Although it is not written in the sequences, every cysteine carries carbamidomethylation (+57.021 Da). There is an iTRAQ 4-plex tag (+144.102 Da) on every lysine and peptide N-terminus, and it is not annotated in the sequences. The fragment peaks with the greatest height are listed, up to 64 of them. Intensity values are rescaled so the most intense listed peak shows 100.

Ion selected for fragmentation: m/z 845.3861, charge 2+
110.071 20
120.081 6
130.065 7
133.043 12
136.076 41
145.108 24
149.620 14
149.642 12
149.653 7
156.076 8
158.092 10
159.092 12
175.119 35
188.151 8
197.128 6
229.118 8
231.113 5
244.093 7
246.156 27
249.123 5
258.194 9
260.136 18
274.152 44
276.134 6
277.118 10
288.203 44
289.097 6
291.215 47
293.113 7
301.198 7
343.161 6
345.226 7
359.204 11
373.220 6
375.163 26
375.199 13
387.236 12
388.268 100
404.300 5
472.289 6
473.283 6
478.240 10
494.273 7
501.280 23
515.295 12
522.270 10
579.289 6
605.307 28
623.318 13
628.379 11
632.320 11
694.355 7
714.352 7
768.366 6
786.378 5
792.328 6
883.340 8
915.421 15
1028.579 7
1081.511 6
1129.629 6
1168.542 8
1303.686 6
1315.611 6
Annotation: 175.119 y1; 288.203 y2; 694.355 y5; 1081.511 y8; 1168.542 y9; 1315.611 y10; 260.136 b1; 375.163 b2; 883.340 b6; 158.092 y1-NH3; 120.081 imm. F; 133.043 imm. C(cam); 136.076 imm. Y; 145.108 cleaved tag
Suggested sequence: DDFSNCLYQDLR
How sure: 0.99
Calculated mass: 1688.7586 Da
Error: -0.6 ppm
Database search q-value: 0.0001
Stretches of unproven order: N5-C6, Y8-D10

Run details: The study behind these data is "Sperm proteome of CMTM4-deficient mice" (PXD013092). The sample was sourced from Mus musculus. Experimental condition: material: sperm; itraq mix: Cmtm4 knockout and wild type. Proteolysis was carried out with trypsin. Instrument of acquisition: Q Exactive.